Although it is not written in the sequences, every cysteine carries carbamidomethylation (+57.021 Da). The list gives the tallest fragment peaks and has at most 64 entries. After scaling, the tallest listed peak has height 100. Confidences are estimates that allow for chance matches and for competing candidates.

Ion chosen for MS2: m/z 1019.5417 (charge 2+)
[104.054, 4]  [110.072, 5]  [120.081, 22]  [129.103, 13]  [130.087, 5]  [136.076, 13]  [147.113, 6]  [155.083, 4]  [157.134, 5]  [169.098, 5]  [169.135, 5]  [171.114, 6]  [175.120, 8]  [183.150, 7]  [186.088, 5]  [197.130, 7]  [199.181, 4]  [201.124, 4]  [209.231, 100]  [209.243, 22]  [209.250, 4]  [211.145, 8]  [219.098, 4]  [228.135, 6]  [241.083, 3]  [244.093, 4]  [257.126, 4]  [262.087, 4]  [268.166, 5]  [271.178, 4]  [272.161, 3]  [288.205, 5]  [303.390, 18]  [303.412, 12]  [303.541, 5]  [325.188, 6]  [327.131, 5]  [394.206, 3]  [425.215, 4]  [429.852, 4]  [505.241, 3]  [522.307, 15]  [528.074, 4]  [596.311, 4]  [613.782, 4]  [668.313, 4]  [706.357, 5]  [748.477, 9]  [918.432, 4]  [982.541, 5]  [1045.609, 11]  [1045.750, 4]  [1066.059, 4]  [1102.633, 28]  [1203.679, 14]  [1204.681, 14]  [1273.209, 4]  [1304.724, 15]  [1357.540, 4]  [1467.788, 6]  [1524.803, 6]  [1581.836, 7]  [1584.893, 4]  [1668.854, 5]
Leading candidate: ALGGASGGYTTGPAELISFLR (prob. 99%)
Chemical formula: C91H144N24O29 | Calculated mass: 2037.0531 Da | Bonds covered: 12 of 20 | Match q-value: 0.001 | From protein: 2-amino-3-ketobutyrate coenzyme A ligase, mitochondrial (Gcat, Q9VTN9) | Location: 264-284 | Organism: Drosophila melanogaster | Observed mass: 2037.069 Da | Order not fixed by the main ion series: A1-A5, P13-E15, S18-F19
Labelled peaks: 120.081 [Imm-F]; 136.076 [Imm-Y]; 157.134 [a2]; 175.120 [y1]; 186.088 [int GGA]; 228.135 [int LGG]; 271.178 [y2-NH3]; 288.205 [y2]; 522.307 [y4]; 748.477 [y6]; 918.432 [b11-H2O]; 1045.609 [y9]; 1102.633 [y10]; 1203.679 [y11]; 1204.681 [y11 iso1]; 1304.724 [y12]; 1467.788 [y13]; 1524.803 [y14]; 1581.836 [y15]; 1668.854 [y16]

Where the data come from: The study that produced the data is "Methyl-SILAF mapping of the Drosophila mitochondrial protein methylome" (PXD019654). This one is from Drosophila melanogaster. Protease for the digest: trypsin. Dissociation method: HCD.